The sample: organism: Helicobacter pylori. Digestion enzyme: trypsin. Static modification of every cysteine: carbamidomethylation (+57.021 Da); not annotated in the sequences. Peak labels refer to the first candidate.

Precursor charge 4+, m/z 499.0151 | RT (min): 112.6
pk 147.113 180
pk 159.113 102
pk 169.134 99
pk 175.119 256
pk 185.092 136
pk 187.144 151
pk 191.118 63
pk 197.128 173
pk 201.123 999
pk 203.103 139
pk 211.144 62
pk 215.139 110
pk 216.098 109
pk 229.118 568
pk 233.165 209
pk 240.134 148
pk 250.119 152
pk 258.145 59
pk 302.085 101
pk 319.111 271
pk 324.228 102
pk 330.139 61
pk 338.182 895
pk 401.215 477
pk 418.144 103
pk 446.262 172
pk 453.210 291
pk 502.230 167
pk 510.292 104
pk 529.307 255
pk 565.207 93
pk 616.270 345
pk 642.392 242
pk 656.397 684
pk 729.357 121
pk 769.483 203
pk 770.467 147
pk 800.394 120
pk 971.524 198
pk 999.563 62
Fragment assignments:
175.119 → y1
401.215 → y3
529.307 → y4
642.392 → y5
971.524 → y8
258.145 → b2
240.134 → b2-H2O
502.230 → b4-H2O
330.139 → int(NSQ)
Peptide: EKFDLEFLNSQIKPER [fairly high]
Modifications: none | Elemental formula: C90H141N23O28 | Precursor mass error: -0.2 ppm | Intensity explained: 21% | Bonds covered: 6 of 15 | From protein: Ribonucleoside-diphosphate reductase subunit alpha (nrdA, P55982) | Protein positions: 118-133 | Species: Helicobacter pylori